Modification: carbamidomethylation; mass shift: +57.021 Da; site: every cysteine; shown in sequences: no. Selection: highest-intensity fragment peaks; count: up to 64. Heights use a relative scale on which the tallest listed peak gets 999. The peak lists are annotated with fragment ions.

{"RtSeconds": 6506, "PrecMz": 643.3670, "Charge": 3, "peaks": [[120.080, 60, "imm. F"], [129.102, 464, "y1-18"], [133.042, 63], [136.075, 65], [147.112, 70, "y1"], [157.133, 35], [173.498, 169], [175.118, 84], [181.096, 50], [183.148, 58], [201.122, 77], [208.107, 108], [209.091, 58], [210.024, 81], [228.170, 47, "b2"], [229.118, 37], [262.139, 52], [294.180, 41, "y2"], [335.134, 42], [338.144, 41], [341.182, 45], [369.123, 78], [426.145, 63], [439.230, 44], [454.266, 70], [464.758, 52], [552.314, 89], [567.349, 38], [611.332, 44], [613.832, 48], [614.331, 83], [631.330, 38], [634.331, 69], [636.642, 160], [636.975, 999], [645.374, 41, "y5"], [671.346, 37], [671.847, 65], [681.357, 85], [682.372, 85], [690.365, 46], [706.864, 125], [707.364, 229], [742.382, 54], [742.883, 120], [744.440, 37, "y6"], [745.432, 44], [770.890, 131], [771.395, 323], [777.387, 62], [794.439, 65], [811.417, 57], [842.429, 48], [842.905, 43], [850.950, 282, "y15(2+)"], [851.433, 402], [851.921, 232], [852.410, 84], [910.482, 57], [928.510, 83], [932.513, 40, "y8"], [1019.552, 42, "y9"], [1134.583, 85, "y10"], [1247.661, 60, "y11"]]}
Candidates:
1. KVPDKLLDSSTVTHLFK, high
PTMs: none; Elemental formula: C88H146N22O26; Theoretical neutral mass: 1927.0779 Da; Precursor mass error: +0.7 ppm; Bonds covered: 9 of 16; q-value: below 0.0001; Source protein: Proteasome subunit alpha type-6 (Psma6, Q9QUM9); Residues: 55-71; Organism: Mus musculus; Precursor neutral mass: 1927.079 Da; Order not shown by the fragments: K1-V2, P3-L6, S10-T11, T13-L15
Apparently also in the isolation window: QPCGAADRFELELTYR, charge 3, m/z 642.64; its peaks: 175.118 [y1], 439.230 [y3], 552.314 [y4], 681.357 [y5], 794.439 [y6]

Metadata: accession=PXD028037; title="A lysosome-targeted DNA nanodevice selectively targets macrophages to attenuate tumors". The analysed material came from Mus musculus. The digesting enzyme was trypsin. The spectra come from Orbitrap Fusion Lumos, and fragmentation was by HCD.